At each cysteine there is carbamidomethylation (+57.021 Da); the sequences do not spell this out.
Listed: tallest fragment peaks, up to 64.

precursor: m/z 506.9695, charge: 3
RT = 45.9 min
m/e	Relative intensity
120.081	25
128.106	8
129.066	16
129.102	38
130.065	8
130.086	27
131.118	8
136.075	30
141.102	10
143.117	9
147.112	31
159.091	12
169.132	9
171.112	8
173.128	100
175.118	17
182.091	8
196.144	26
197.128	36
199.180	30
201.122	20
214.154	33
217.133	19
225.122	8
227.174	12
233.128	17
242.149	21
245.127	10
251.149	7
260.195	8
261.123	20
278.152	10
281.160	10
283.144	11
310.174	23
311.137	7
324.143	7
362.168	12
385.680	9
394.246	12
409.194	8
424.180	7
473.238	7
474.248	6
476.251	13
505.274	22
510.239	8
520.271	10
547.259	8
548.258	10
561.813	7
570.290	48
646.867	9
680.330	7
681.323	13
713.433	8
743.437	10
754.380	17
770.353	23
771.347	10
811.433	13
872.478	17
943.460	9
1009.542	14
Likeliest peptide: LLAVIHELRPTEK
Confidence: 99%
Mods: none | Calculated mass: 1517.8930 Da | Precursor mass error: -4.1 ppm | Explained intensity: 22% | Backbone bonds with an ion: 7 of 12 | Protein: DNA repair and recombination protein RAD54B (Rad54b, Q6PFE3) | Position in protein: 628-640 | Taxon: Mus musculus | Observed mass: 1517.887 Da
Fragment assignments: {"147.112": "y1", "474.248": "y4", "743.437": "y6", "872.478": "y7", "1009.542": "y8", "505.274": "y8++", "561.813": "y9++", "646.867": "y11++", "227.174": "b2", "129.102": "y1-H2O", "130.086": "y1-NH3", "130.065": "y2-NH3++", "199.180": "a2"}

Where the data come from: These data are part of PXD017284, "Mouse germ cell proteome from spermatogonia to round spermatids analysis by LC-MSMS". In terms of species, the sample is from Mus musculus. Sample conditions: material: male germ cells; fraction: fraction 5. Enzyme used for proteolysis: trypsin. Instrument and fragmentation method: Q Exactive HF, HCD.